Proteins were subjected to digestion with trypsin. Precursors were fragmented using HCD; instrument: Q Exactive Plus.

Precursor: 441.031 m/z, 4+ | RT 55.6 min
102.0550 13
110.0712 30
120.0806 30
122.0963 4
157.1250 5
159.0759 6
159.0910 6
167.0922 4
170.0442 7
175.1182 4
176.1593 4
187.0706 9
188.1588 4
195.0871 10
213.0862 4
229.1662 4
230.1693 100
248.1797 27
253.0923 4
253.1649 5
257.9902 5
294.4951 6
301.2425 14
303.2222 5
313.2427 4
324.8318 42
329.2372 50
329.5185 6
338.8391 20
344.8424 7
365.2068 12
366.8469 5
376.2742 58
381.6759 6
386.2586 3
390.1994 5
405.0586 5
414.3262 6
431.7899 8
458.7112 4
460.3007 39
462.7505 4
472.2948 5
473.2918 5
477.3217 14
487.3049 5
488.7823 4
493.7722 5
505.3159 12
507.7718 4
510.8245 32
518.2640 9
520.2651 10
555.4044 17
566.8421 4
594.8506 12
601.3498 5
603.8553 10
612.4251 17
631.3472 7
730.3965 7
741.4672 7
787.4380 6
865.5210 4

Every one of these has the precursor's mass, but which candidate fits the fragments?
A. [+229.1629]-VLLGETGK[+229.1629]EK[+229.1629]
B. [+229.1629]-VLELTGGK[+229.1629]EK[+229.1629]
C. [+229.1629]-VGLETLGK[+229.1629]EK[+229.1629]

A, which is [+229.1629]-VLLGETGK[+229.1629]EK[+229.1629]. Ion types: b and y; matched: 11 for A, 6 for B and 7 for C.

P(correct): 99%
Marked peaks: {"102.0550": "imm. E", "230.1693": "intact tag", "253.1649": "y_2++", "301.2425": "a_1", "329.2372": "b_1", "376.2742": "y_1", "414.3262": "a_2", "431.7899": "y_3++", "460.3007": "y_4++", "487.3049": "y_2-H2O", "505.3159": "y_2", "510.8245": "y_5++", "555.4044": "b_3", "594.8506": "y_7-H2O++", "603.8553": "y_7++", "612.4251": "b_4", "741.4672": "b_5"}